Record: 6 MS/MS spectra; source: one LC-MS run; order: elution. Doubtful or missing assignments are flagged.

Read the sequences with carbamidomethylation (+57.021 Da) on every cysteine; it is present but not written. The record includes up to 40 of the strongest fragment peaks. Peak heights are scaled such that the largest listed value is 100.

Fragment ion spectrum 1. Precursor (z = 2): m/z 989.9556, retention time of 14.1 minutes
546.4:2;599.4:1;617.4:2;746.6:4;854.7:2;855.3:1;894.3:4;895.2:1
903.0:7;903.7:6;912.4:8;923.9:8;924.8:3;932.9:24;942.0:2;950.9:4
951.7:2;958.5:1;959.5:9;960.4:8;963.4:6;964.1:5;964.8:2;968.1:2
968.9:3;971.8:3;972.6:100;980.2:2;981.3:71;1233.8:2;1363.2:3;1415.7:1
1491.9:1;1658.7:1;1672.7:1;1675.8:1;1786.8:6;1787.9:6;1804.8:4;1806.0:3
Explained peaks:
ion	m/z
y7 or b7	932.9
parent-H2O^2+	981.3
Peptide call: FREEQELDQELEEER
ID confidence: toss-up
Alternatives: WRDCQCANCLLVVER, long shot
Measured neutral mass: 1977.897 Da

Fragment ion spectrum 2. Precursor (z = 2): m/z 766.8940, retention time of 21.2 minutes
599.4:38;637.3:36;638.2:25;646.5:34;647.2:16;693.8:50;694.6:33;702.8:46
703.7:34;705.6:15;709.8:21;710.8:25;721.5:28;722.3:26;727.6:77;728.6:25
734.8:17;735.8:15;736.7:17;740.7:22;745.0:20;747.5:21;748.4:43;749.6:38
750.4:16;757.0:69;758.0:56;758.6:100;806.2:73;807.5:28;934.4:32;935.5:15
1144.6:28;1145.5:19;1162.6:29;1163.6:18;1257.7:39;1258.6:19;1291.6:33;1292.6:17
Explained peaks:
ion	m/z
y5	599.4
y10^2+	646.5
y6	727.6
y6 isotope	728.6
b6	806.2
b7	934.4
b7 isotope	935.5
b9	1144.6
y9	1162.6
y9 isotope	1163.6
b10	1257.7
b10 isotope	1258.6
y10	1291.6
y10 isotope	1292.6
Peptide call: LKECCDKPLLEK
ID confidence: very likely
Calculated monoisotopic mass: 1531.7738 Da
Measured neutral mass: 1531.773 Da

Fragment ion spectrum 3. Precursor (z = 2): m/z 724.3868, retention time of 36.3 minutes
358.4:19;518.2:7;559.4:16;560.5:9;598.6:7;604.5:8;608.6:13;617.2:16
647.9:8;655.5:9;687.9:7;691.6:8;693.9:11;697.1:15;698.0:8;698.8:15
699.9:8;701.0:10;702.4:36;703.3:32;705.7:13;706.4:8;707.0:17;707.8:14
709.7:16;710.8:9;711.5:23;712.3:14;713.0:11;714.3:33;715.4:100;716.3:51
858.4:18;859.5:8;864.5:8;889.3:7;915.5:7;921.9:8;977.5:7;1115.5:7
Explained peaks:
ion	m/z
y5	559.4
y11^2+	617.2
b9	889.3
y8	977.5
b11	1115.5
Peptide call: GGTPSAFDRILASR
ID confidence: very likely
Calculated monoisotopic mass: 1446.7579 Da
Protein match: ATP-dependent 6-phosphofructokinase, platelet type (Pfkp, Q9WUA3)
Measured neutral mass: 1446.759 Da

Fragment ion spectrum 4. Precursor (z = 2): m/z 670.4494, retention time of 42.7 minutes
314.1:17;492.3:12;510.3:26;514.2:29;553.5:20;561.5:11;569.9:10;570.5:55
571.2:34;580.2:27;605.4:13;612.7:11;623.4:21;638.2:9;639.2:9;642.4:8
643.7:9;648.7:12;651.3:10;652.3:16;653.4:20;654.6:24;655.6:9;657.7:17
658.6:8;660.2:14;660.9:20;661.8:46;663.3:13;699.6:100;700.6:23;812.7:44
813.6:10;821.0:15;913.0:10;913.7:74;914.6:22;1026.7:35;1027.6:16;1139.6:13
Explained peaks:
ion	m/z
b3	314.1
b5-H2O	510.3
y9^2+	514.2
y10^2+	570.5
b6-H2O	623.4
parent-H2O^2+	661.8
y6	699.6
y6 isotope	700.6
y7	812.7
y7 isotope	813.6
y8	913.7
y8 isotope	914.6
y9	1026.7
y9 isotope	1027.6
y10	1139.6
Peptide call: SIILTIPKITIK
ID confidence: very likely
Calculated monoisotopic mass: 1338.8850 Da
Protein match: Coagulation factor XIII A chain (F13a1, Q8BH61)
Measured neutral mass: 1338.884 Da

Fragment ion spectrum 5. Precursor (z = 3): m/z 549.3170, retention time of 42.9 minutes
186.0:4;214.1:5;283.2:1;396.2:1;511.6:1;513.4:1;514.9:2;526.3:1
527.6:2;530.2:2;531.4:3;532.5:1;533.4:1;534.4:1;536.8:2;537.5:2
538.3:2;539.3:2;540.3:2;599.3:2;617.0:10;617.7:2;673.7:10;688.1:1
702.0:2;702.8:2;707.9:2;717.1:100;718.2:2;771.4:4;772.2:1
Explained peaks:
ion	m/z
a2	186.0
b2	214.1
y10^2+	531.4
y12^2+	617.0
y13^2+	673.7
y14^2+	717.1
Peptide call: NVSLGNVLAVAYAAKR
ID confidence: very likely
Calculated monoisotopic mass: 1644.9311 Da
Measured neutral mass: 1644.929 Da

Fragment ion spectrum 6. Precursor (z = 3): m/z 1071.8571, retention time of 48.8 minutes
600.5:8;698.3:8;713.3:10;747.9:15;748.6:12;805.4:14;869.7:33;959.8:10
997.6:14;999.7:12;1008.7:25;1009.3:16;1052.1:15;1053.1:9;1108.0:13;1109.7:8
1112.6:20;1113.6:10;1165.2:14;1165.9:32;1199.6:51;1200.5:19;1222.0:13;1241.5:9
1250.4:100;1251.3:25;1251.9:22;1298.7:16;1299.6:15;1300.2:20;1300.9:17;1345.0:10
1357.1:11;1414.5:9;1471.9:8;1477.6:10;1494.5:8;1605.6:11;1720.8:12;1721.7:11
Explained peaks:
ion	m/z
b7-H2O	698.3
y5	713.3
y8	997.6
b19-H2O^2+	999.7
b19^2+	1008.7
b20^2+	1052.1
b14	1477.6
b15	1605.6
b16	1720.8
b16 isotope	1721.7
Peptide call: SSVDDLVGIDYSLLKDPVVSNGNLDM(+15.99)EFR
ID confidence: very likely
Calculated monoisotopic mass: 3212.5547 Da
Protein match: Phospholipid transfer protein (Pltp, P55065)
Measured neutral mass: 3212.549 Da

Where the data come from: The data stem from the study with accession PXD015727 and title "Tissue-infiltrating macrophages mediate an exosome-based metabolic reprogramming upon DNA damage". Sample species: Mus musculus. For digestion, trypsin was used. Measurements were performed with LTQ Orbitrap as the instrument. Low-resolution MS/MS; allow 0.5 m/z on fragment masses.